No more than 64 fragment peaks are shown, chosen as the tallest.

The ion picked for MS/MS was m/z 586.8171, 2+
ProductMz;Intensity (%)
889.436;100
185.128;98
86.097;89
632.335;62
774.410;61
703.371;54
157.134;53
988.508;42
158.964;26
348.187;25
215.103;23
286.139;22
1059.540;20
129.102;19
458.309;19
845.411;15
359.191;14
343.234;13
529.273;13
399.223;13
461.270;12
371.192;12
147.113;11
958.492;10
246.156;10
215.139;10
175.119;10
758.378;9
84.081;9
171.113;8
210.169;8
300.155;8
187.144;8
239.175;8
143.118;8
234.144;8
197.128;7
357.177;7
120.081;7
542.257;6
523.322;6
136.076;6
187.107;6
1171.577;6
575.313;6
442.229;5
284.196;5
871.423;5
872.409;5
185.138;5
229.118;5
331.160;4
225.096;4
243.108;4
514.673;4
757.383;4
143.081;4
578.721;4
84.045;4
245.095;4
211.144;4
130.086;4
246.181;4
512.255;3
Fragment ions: [(84.081, "imm K-NH3"), (86.097, "imm L/I"), (129.102, "y1-H2O"), (130.086, "y1-NH3"), (143.081, "internal AA"), (143.118, "internal AV-CO"), (147.113, "y1"), (157.134, "a2"), (171.113, "internal AV"), (185.128, "b2"), (187.107, "internal VD-CO"), (215.103, "internal VD"), (234.144, "y2"), (243.108, "internal AGN"), (284.196, "b3"), (286.139, "internal AVD"), (331.160, "y3-NH3"), (348.187, "y3"), (357.177, "internal AVDA"), (399.223, "b4"), (461.270, "y4"), (575.313, "y5"), (632.335, "y6"), (703.371, "y7"), (757.383, "y8-NH3"), (774.410, "y8"), (871.423, "y9-H2O"), (872.409, "y9-NH3"), (889.436, "y9"), (988.508, "y10"), (1059.540, "y11")]
First choice: LAVDAAGNINSK, 99%
Modified residues: none
Molecular formula: C49H85N15O18
Theoretical neutral mass: 1171.6197 Da
Mass error: -0.0 ppm
Explained intensity: 74%
Backbone bonds with an ion: 11 of 11
Neutral mass: 1171.620 Da
Residues whose order the peaks leave open: none

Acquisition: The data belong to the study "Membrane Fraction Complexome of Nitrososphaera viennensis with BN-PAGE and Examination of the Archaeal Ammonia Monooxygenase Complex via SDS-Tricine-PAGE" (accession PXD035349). The biological material was derived from Nitrososphaera viennensis EN76. Conditions of this sample: strain: EN76; material: membrane fraction; medium: freshwater medium with ammonium chloride and pyruvate; setting: continuous bioreactor culture; extract: n-dodecyl-beta-D-maltoside solubilised membrane proteins, gel bands. Proteins were digested with trypsin. Recorded on Q Exactive HF. Fragment m/z values are singly charged equivalents where a charge could be assigned, and as recorded otherwise.